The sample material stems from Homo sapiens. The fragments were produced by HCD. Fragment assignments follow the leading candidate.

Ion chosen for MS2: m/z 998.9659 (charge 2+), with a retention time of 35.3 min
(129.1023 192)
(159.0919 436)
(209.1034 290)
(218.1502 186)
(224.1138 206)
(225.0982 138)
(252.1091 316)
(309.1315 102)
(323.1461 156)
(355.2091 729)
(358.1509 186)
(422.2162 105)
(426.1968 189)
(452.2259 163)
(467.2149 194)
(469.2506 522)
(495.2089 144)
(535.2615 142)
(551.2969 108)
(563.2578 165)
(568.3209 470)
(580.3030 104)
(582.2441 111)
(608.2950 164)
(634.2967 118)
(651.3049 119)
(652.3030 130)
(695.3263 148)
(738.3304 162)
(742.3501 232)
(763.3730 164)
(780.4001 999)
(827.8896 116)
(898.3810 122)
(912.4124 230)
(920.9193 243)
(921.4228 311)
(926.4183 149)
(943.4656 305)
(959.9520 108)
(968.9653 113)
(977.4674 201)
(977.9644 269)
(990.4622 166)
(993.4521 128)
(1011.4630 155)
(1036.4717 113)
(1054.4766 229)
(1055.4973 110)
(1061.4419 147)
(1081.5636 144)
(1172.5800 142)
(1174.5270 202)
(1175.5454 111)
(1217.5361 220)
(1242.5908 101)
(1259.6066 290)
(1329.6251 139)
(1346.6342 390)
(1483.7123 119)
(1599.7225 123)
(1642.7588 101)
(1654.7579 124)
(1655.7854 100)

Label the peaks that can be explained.
129.10 is a1; 159.09 is immonium W; 209.10 is HA internal; 218.15 is y2; 224.11 is NH-CO internal; 225.10 is HS internal; 252.11 is NH internal; 309.13 is GNH internal; 323.15 is NHA internal; 355.21 is y3; 358.15 is WGN internal; 422.22 is VNHA internal; 426.20 is PDVN internal; 452.23 is y4-NH3; 469.25 is y4; 495.21 is WGNH internal; 551.30 is y5-NH3; 563.26 is PDVNH internal; 568.32 is y5; 634.30 is PDVNHA internal; 651.30 is b5; 738.33 is b6; 742.35 is y13(2+); 763.37 is y7-NH3; 780.40 is y7; 827.89 is y15(2+); 912.41 is y16-NH3(2+); 920.92 is y16(2+); 921.42 is y16(2+) M+1; 926.42 is b8; 943.47 is y8; 990.46 is p-NH3(2+); 1036.47 is b9-H2O; 1054.48 is b9; 1172.58 is y10; 1217.54 is b10; 1242.59 is y11-NH3; 1259.61 is y11; 1329.63 is y12-NH3; 1346.63 is y12; 1483.71 is y13; 1654.76 is y15

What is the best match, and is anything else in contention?
  (carb)-IWGNHSSTQYPDVNHAK: high

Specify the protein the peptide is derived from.
Malate dehydrogenase, cytoplasmic (MDH1, P40925), residues 183 to 199.

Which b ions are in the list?
b5, b6, b8, b9 and b10.